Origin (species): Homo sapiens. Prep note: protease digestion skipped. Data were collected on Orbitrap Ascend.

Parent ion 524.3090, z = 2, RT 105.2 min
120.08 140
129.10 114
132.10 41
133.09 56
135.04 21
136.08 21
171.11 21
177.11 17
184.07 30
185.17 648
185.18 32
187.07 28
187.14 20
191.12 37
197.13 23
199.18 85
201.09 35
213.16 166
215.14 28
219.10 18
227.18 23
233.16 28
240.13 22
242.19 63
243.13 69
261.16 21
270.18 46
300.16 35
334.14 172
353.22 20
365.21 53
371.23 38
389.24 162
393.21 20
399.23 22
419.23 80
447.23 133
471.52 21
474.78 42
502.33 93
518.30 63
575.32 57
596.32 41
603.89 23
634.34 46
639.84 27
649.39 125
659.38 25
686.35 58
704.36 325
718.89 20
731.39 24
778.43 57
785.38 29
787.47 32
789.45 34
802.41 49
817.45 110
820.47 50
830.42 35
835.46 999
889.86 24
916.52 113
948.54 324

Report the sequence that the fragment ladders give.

Precursor m/z 524.3090 at 2+ works out to 1046.603 Da neutral mass.

y-ion series, C-terminus onward, starting at 19.018 (water plus a proton):
y1 132.10: +113.08 = L/I
y3 389.24: +257.14 = a gap that could be E + K, or R + T
y4 502.33: +113.09 = L/I
y5 649.39: +147.06 = F
y6 778.43: +129.04 = E
y7 835.46: +57.03 = G
y8 948.54: +113.08 = L/I
Beyond the last y ion, up to the whole peptide (MH+): 99.07 = V

b series, reading in from the N-terminus, initial value a proton (1.007):
b2 213.16: +212.15 = a gap that could be L/I + V
b3 270.18: +57.02 = G
b4 399.23: +129.05 = E
b6 659.38: +260.15 = a gap that could be F + L/I
b7 787.47: +128.09 = K
b8 916.52: +129.05 = E
How far from the last b ion to MH+ minus water? 113.08 = L/I

matched_peptide = VLGEFLKEI; calculated_mass = 1046.601 Da. The ladders do not distinguish L from I.

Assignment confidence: near certain
Peaks accounted for:
m/z 132.10: y1
m/z 389.24: y3
m/z 502.33: y4
m/z 649.39: y5
m/z 778.43: y6
m/z 835.46: y7
m/z 948.54: y8
m/z 474.78: y8(2+)
m/z 213.16: b2
m/z 270.18: b3
m/z 399.23: b4
m/z 659.38: b6
m/z 787.47: b7
m/z 916.52: b8
m/z 243.13: y2-H2O
m/z 371.23: y3-H2O
m/z 817.45: y7-H2O
m/z 185.17: a2
m/z 242.19: a3
m/z 171.11: internal LG
m/z 187.07: internal GE
m/z 233.16: internal FL-CO
m/z 261.16: internal FL
m/z 300.16: internal LGE
m/z 334.14: internal GEF
m/z 447.23: internal LGEF
m/z 518.30: internal EFLK
m/z 120.08: imm F